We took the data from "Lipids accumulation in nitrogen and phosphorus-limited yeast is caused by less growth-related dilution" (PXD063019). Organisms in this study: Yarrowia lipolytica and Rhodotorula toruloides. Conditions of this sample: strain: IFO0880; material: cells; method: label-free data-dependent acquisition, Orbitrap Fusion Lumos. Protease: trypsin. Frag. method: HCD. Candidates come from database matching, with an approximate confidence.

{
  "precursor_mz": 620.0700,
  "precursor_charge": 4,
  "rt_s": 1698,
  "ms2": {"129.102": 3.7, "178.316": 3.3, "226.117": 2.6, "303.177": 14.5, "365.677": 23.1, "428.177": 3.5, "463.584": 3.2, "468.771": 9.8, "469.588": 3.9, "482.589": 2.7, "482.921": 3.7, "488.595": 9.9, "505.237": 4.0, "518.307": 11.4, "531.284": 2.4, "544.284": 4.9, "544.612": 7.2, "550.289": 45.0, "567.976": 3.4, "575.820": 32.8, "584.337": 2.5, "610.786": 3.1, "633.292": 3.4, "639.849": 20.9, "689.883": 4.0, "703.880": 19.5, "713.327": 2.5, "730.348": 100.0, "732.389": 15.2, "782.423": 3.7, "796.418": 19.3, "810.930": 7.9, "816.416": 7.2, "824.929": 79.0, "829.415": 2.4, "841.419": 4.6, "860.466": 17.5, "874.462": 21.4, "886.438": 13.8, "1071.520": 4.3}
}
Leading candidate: RRVLQPGEVDQQGQGVPQSDQR
Chance of being right: 99%
Bond coverage: 12 of 21; Residues the ladder does not order: R1-E8, S19-D20, Q21-R22
Annotated peaks: int QP 226.12 | y2 303.18 | y6++ 365.68 | int PQSD 428.18 | b8++ 468.77 | b12+++ 469.59 | b13+++ 488.60 | y4 505.24 | b9++ 518.31 | b14+++ 531.28 | b15+++ 550.29 | b10++ 575.82 | y5 633.29 | b11++ 639.85 | b12++ 703.88 | y6-NH3 713.33 | y6 730.35 | b13++ 732.39 | b14++ 796.42 | b15-NH3++ 816.42 | b15++ 824.93 | y7 829.42 | b16++ 874.46 | y8 886.44 | y10 1071.52